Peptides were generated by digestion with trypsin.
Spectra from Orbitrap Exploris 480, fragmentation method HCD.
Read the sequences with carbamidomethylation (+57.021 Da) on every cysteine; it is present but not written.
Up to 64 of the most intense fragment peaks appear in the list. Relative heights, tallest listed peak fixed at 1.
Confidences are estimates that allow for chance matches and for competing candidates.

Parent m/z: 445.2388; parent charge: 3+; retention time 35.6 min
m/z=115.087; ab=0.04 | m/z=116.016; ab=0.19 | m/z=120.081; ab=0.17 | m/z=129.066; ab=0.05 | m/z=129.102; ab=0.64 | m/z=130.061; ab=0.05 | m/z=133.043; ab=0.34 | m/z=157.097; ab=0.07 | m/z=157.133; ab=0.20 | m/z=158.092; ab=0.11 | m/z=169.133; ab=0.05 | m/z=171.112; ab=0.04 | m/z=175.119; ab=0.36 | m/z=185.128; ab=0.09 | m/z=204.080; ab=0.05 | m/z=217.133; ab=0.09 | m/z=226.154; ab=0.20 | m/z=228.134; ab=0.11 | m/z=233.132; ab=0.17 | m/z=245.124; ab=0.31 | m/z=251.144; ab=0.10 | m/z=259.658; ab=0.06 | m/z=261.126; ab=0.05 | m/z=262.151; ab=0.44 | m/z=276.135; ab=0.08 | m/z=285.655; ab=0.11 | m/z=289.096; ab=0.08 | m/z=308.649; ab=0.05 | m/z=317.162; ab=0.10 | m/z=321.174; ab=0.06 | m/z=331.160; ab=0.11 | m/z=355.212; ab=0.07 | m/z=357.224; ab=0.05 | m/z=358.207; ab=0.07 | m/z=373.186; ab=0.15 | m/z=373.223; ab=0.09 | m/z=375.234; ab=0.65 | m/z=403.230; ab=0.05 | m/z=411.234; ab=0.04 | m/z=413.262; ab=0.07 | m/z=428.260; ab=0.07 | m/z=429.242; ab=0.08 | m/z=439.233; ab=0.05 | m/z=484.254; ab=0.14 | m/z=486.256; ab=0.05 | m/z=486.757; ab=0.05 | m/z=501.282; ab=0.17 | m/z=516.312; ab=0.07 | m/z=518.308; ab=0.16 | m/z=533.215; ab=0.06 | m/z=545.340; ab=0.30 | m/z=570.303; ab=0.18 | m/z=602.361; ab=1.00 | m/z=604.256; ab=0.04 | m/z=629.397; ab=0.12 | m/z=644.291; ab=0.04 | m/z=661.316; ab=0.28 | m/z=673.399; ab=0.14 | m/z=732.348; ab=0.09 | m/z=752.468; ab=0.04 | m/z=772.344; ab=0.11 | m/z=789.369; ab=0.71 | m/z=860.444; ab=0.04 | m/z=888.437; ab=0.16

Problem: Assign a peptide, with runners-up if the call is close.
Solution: KPFQCAGVALSR
P(correct): 99%

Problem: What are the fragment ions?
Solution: imm. F = 120.08, int(AG) = 129.07, int(GV-CO) = 129.10, imm. C(cam) = 133.04, int(GV) = 157.10, int(AL-CO) = 157.13, y1-NH3 = 158.09, int(VA) = 171.11, y1 = 175.12, int(AL) = 185.13, b2 = 226.15, int(AGV) = 228.13, y2-NH3 = 245.12, b4²⁺ = 251.14, y2 = 262.15, int(FQ) = 276.14, int(QC) = 289.10, b5²⁺ = 331.16, b3-H2O = 355.21, y3-H2O = 357.22, y3-NH3 = 358.21, int(PFQ) = 373.19, b3 = 373.22, y3 = 375.23, y4-H2O = 428.26, y4-NH3 = 429.24, precursor-H2O³⁺ = 439.23, b4-NH3 = 484.25, b4 = 501.28, int(PFQC) = 533.22, y5 = 545.34, y6 = 602.36, int(PFQCA) = 604.26, b5-NH3 = 644.29, b5 = 661.32, y7 = 673.40, b6 = 732.35, b7-NH3 = 772.34, b7 = 789.37, a8 = 860.44, b8 = 888.44

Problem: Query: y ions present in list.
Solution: y1, y2, y3, y5, y6 and y7.